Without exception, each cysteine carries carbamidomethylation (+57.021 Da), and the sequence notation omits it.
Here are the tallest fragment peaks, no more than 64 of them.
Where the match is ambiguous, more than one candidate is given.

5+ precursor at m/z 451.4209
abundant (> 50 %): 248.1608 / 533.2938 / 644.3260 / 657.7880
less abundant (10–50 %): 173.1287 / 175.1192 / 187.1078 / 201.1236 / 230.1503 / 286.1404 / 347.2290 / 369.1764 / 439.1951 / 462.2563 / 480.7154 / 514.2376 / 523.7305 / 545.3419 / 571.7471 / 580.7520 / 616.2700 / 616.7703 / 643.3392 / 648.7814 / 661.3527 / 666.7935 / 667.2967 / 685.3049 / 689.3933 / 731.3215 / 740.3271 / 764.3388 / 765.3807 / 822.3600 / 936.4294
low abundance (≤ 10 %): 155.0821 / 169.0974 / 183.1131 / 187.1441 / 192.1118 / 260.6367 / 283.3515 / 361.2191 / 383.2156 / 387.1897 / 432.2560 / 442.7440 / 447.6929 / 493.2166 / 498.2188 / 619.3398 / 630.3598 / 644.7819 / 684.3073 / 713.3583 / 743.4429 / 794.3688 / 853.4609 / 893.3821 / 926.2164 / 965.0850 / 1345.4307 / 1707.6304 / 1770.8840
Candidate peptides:
1. NRQDNGHHSNATFIQADVTK (confidence 0.99)
PTMs: none
Molecular formula: C93H145N33O33
Calculated mass: 2252.0683 Da
Precursor mass error: -0.1 ppm
Bonds covered: 13 of 19
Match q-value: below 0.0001
From protein: phosphoethanolamine N-methyltransferase (pmt, A0A8C4GPJ6)
Measured neutral mass: 2252.068 Da
Labelled peaks: 657.7880 is b12-H2O++, 248.1608 is y2, 644.3260 is y6-NH3, 533.2938 is y5, 173.1287 is int(VT-CO), 462.2563 is y4, 822.3600 is b7, 580.7520 is b10++, 347.2290 is y3, 514.2376 is b4, 201.1236 is int(VT), 616.7703 is b11++ iso1, 616.2700 is b11++, 731.3215 is b13-H2O++, 667.2967 is b6-H2O, 661.3527 is y6, 740.3271 is b13++, 666.7935 is b12++, 286.1404 is int(ADV), 523.7305 is b9++, 643.3392 is y6-H2O, 230.1503 is y2-H2O, 571.7471 is b10-H2O++, 685.3049 is b6, 183.1131 is int(VT-H2O), 387.1897 is int(ADVT), 794.3688 is a7

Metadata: Derived from Dicentrarchus labrax. Recorded for this sample: material: liver; time: 85 days of feeding. Proteins were cut into peptides with trypsin. MS used: Q Exactive.